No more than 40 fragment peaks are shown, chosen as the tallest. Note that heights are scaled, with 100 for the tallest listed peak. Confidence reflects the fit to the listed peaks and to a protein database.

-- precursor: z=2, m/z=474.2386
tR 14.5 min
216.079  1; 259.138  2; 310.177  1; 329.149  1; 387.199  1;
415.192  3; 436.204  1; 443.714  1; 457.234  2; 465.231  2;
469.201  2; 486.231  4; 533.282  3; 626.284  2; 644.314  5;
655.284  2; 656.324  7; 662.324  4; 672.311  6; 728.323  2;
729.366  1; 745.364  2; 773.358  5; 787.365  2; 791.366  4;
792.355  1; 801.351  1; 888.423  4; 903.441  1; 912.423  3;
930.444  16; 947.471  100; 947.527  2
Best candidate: REEAWTR
Posterior probability: 99%
Alternatives: -
Mods: none | Molecular formula: C40H62N14O13 | Mass error: +0.6 ppm | Backbone bonds with an ion: 6 of 6 | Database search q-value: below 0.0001 | Organism: Caulobacter vibrioides | Order not shown by the fragments: none
Peak labels: 533.282 y(4); 662.324 y(5); 791.366 y(6); 415.192 b(3); 486.231 b(4); 672.311 b(5); 773.358 b(6); 259.138 y(2)-NH3; 644.314 y(5)-H2O; 469.201 b(4)-NH3; 655.284 b(5)-NH3; 387.199 a(3); 745.364 a(6); 465.231 prec-H2O++; 947.471 prec

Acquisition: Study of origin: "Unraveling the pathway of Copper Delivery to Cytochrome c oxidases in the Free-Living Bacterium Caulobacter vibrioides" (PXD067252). The biological source of the sample is Caulobacter vibrioides NA1000. Experimental condition: strain: NA1000; material: whole cells. Proteolytic enzyme: trypsin. Which instrument? timsTOF Pro.